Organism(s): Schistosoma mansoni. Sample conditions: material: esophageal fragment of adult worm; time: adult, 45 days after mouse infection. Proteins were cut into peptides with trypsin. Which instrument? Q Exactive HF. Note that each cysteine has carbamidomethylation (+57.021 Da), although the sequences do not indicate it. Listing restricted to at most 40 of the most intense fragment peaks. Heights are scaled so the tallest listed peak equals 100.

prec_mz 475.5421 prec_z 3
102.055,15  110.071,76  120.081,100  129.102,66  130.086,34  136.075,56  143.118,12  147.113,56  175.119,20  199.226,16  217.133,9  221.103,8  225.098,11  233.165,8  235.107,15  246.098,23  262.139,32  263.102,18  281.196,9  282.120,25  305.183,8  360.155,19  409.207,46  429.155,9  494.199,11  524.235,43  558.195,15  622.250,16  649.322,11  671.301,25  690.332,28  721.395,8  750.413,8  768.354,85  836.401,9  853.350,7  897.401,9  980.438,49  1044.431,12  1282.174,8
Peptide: VGSHM[Oxidation]EPFDFDK
Reliability: confident
Modified residues: oxidation on M5
Formula: C63H89N15O21S
Error: -2.3 ppm
Bond coverage: 8 of 11
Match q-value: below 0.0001
Residues the ladder does not order: V1-H4
Peak annotations: 102.055 (imm. E) | 110.071 (imm. H) | 120.081 (imm. F) | 129.102 (a2) | 130.086 (y1-NH3) | 147.113 (y1) | 225.098 (int(SH)) | 235.107 (int(FD-CO)) | 262.139 (y2) | 263.102 (int(FD)) | 282.120 (int(GSH)) | 360.155 (int(PFD)) | 409.207 (y3) | 429.155 (int(GSHM[Oxidation])) | 524.235 (y4) | 622.250 (int(PFDFD)) | 671.301 (y5) | 768.354 (y6) | 897.401 (y7) | 980.438 (y8-CH4SO) | 1044.431 (y8)